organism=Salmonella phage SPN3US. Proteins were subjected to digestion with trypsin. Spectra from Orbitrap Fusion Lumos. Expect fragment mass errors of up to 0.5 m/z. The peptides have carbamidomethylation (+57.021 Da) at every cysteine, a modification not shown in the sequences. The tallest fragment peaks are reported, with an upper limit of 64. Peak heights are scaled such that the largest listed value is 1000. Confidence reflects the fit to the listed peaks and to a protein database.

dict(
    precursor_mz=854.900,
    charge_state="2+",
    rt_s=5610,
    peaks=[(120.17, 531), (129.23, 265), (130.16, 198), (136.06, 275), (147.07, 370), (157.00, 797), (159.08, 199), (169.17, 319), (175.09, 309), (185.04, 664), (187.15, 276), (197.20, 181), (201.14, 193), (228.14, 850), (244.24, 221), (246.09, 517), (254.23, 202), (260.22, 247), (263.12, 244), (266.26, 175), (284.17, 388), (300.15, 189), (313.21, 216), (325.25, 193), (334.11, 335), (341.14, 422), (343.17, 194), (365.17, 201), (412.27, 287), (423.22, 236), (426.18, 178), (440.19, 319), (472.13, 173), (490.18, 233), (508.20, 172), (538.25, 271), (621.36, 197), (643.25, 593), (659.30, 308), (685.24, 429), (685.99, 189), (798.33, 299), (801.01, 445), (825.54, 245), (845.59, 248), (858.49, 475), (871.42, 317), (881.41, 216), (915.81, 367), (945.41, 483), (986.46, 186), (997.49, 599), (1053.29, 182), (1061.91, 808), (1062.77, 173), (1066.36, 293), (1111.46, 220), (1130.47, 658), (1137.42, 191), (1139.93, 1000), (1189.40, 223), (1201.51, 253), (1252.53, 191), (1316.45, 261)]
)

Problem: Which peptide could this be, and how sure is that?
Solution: SSAFDAGQFIM[Oxidation]DYLK
How sure: 99%

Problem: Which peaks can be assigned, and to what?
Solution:
y_2 260.22
y_3 423.22
y_4 538.25
y_5 685.24
y_6 798.33
y_7 945.41
y_9 1130.47
y_10 1201.51
y_11 1316.45
y_11^2+ 659.30
b_2 175.09
b_3 246.09
b_5 508.20
b_2-18 157.00
b_5-18 490.18
a_4 365.17
y_1 or a_2 147.07
imm(F) 120.17
imm(Y) 136.06

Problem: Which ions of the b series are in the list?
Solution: b2, b3 and b5.